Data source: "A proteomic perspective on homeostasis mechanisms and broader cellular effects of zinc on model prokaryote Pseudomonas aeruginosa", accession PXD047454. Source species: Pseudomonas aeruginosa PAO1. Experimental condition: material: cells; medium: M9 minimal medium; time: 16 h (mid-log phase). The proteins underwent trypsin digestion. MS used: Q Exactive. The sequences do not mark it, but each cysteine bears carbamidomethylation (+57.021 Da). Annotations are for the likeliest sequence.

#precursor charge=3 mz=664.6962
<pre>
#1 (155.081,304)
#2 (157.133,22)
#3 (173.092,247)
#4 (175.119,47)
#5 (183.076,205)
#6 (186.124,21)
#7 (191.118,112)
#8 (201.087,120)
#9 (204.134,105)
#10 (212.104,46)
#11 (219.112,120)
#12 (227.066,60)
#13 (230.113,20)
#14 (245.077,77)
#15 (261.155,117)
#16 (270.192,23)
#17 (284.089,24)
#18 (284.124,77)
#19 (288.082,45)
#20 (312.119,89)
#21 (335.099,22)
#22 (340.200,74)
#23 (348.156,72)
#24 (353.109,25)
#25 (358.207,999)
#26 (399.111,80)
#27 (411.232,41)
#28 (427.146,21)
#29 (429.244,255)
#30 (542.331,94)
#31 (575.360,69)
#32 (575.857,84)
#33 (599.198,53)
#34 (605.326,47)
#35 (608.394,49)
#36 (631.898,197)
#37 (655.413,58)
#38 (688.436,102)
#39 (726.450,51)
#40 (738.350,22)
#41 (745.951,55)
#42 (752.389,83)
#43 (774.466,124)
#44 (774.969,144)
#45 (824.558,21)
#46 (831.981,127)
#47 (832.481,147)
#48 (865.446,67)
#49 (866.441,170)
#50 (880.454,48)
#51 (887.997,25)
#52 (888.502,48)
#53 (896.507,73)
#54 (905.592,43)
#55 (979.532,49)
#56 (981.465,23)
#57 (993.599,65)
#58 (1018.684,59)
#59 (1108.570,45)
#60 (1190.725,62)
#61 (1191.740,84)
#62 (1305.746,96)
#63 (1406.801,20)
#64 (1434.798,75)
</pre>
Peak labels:
155.081  PG internal
173.092  a2
183.076  b2-H2O
186.124  y2-H2O
201.087  b2
204.134  y2
212.104  PGG internal
227.066  ED-H2O internal
245.077  ED internal
261.155  y3
270.192  LR internal
288.082  DGD internal
312.119  b3-H2O
340.200  y4-H2O
358.207  y4
427.146  b4-H2O
429.244  y5
542.331  y6
575.360  y12++
575.857  y12++ M+1
599.198  b6-H2O
631.898  y13++
655.413  y7
688.436  y14++
726.450  y8
745.951  y15++
774.466  y16++
774.969  y16++ M+1
831.981  y17++
832.481  y17++ M+1
887.997  y18-NH3++
888.502  y18-NH3++ M+1
896.507  y18++
981.465  b9-H2O
993.599  y11
Sequence: EAEDGDILRPGLALLAPGGK
Confidence in the match: 0.99
Also possible: none
Modifications: none
Mass error: -1.0 ppm
Bond coverage: 15 of 19
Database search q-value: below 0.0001
From protein: Protein-glutamate methylesterase/protein-glutamine glutaminase 1 (cheB1, O87125)
Protein positions: 242-261
Organism: Pseudomonas aeruginosa
Order not shown by the fragments: E1-A2, P10-L12, G19-K20